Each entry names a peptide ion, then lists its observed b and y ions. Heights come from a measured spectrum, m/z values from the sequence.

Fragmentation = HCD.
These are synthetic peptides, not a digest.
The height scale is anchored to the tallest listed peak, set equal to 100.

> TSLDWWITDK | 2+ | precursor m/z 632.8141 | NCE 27
147.113	11	y1
189.087	73	b2
262.140	16	y2
302.171	5	b3
363.187	57	y3
417.198	25	b4
424.719	5	y6^2
476.271	36	y4
538.774	13	y8^2
582.290	3	y9^2
603.277	8	b5
662.351	56	y5
789.357	5	b6
848.430	59	y6
902.441	4	b7
963.457	100	y7
1076.541	75	y8
1163.573	15	y9

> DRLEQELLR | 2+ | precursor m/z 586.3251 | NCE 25
175.119	14	y1
272.135	4	b2
288.203	2	y2
386.185	1	b6^2
401.287	8	y3
499.269	1	b8^2
514.262	6	b4
528.812	100	y8^2
530.330	1	y4
658.388	7	y5
771.363	7	b6
787.431	2	y6
884.447	3	b7
900.515	4	y7
997.531	7	b8

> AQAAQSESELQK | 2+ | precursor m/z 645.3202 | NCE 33
147.113	13	y1
200.103	100	b2
271.140	65	b3
275.171	9	y2
342.177	14	b4
388.255	14	y3
470.236	2	b5
510.254	2	y9^2
517.298	8	y4
604.330	18	y5
733.373	13	y6
820.405	46	y7
948.463	25	y8
1019.500	38	y9
1090.537	68	y10

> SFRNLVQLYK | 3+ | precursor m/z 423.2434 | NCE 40
147.113	54	y1
235.108	5	b2
253.130	3	b4^2
309.672	2	b5^2
310.176	58	y2
391.209	41	b3
423.260	12	y3
505.252	100	b4
551.319	8	y4
618.336	44	b5
650.387	3	y5
717.404	5	b6
845.463	2	b7

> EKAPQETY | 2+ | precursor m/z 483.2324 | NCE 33
182.081	100	y1
258.145	7	b2
283.129	45	y2
329.182	16	b3
392.695	1	b7^2
554.293	9	b5
683.336	16	b6
708.320	6	y6
784.384	7	b7
836.415	1	y7

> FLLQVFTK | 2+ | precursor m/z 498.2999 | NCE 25
147.113	3	y1
248.160	4	y2
261.160	40	b2
368.224	7	y6^2
374.244	3	b3
395.229	7	y3
424.766	2	y7^2
494.297	9	y4
502.302	1	b4
601.371	1	b5
622.356	20	y5
735.440	100	y6
848.524	12	y7

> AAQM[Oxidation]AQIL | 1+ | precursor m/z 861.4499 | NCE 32
132.102	7	y1
143.081	7	b2
245.186	3	y2
271.140	79	b3
373.245	5	y3
418.175	100	b4
489.213	80	b5
591.317	3	y5
617.271	68	b6
730.355	28	b7

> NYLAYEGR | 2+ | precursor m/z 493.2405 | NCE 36
175.119	19	y1
232.140	35	y2
278.114	19	b2
361.183	9	y3
391.198	14	b3
524.246	37	y4
595.283	100	y5
708.367	94	y6
871.431	5	y7

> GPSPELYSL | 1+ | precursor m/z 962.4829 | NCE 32
155.081	23	b2
219.134	26	y2
242.114	36	b3
339.166	16	b4
382.197	18	y3
468.209	44	b5
495.281	9	y4
581.293	82	b6
721.377	100	y6
744.356	62	b7
831.388	18	b8

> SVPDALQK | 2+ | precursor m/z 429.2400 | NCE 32
147.113	12	y1
187.108	23	b2
275.171	21	y2
336.190	100	y6^2
388.255	12	y3
459.293	37	y4
574.320	52	y5
671.372	100	y6

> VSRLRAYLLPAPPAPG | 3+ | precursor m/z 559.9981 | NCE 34
173.092	100	y2
438.235	4	y5
480.293	2	b8^2
536.835	18	b9^2
585.361	10	b10^2
620.880	73	b11^2
669.406	18	b12^2
717.933	24	b13^2
753.451	40	b14^2
1072.663	2	b9
1240.752	3	b11

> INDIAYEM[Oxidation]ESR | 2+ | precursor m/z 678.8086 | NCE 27
175.119	2	y1
228.134	19	b2
262.151	6	y2
343.161	81	b3
391.194	3	y3
451.190	2	y7^2
456.245	9	b4
507.732	2	y8^2
527.282	5	b5
538.229	7	y4
622.267	2	y10^2
667.272	20	y5
830.335	55	y6
901.372	100	y7
1014.456	20	y8
1129.483	41	y9
1243.526	14	y10